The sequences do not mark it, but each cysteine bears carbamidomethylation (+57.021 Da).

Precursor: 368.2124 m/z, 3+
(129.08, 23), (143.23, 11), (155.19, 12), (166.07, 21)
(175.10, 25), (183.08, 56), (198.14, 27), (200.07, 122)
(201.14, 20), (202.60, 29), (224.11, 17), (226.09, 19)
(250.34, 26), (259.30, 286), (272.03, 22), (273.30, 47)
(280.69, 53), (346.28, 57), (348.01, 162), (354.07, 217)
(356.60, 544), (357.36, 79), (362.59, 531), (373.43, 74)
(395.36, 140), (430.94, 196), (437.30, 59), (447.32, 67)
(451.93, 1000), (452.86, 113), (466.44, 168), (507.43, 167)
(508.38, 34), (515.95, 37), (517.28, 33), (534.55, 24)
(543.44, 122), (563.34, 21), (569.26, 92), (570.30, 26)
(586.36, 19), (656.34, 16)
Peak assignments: 175.10 = y1, 346.28 = y2, 447.32 = y3, 280.69 = y4++, 451.93 = y7++, 200.07 = b2, 543.44 = b5, 656.34 = b6, 183.08 = b2-NH3, 362.59 = precursor-H2O+++
Best candidate: KADIDLTK(+43.01)R
Confidence in the match: favoured
Runners-up: K(+43.01)ADIDLTKR (outside chance); (+43.01)-KADIDLTKR (outside chance)
The peaks do not settle the modification site.
Measured neutral mass: 1101.615 Da

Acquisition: The study's record names Homo sapiens and Mus musculus. The study asks how polyglutamine-expanded huntingtin disrupts translation, leading to ribosome pausing, collisions and eIF5A depletion in Huntington's disease models. Proteomics was done on isolated polysomes, including RNase-digested polysomes, and on detergent-resistant aggregate fractions from HD mouse brain and cultured cells. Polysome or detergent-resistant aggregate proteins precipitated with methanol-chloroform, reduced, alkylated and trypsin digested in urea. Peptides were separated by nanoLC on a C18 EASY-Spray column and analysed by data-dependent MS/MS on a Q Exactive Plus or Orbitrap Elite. The sample: method: CID, ion trap MS/MS peak list (MaxQuant). enzyme=trypsin. Low-resolution MS/MS; allow 0.5 m/z on fragment masses.